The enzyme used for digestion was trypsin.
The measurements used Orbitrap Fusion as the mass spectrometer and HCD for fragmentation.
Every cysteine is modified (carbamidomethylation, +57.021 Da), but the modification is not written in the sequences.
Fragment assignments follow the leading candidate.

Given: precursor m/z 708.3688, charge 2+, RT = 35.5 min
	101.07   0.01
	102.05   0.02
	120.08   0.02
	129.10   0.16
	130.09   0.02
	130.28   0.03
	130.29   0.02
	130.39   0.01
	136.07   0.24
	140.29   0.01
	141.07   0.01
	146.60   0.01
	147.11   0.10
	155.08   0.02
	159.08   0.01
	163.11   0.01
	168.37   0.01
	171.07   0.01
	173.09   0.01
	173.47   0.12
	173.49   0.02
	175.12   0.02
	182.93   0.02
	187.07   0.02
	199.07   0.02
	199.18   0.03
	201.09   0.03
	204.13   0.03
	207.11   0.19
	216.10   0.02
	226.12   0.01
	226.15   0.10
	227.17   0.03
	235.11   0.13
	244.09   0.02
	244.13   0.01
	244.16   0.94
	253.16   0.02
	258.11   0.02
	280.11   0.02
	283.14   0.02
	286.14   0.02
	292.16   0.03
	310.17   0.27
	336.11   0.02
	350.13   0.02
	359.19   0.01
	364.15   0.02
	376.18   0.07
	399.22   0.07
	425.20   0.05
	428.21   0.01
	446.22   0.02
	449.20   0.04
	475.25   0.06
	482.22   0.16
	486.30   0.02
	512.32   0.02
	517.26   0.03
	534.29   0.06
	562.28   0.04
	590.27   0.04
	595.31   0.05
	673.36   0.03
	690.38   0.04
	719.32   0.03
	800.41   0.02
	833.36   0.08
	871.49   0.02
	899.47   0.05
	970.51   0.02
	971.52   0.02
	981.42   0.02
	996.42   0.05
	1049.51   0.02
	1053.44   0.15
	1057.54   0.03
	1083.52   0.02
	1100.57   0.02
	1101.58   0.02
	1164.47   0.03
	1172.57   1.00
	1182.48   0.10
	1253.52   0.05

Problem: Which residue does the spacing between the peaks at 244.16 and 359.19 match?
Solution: The spacing of 115.03 matches aspartate (D), whose residue mass is 115.03.

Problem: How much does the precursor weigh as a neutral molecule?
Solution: That works out to 1414.723 Da: (m/z − 1.00728) × 2.

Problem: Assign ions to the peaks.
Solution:
147.11  y1
244.16  y2
359.19  y3
446.22  y4
517.26  y5
512.32  b4
800.41  b6
899.47  b7
970.51  b8
1057.54  b9
1172.57  b10
129.10  y1-H2O
130.09  y1-NH3
226.15  y2-H2O
428.21  y4-H2O
253.16  b2-NH3
141.07  internal AS-H2O
159.08  internal AS
101.07  immonium Q
102.05  immonium E

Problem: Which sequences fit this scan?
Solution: LRLECQVASDPK
Confidence: secure, 99%
Could also be: n/a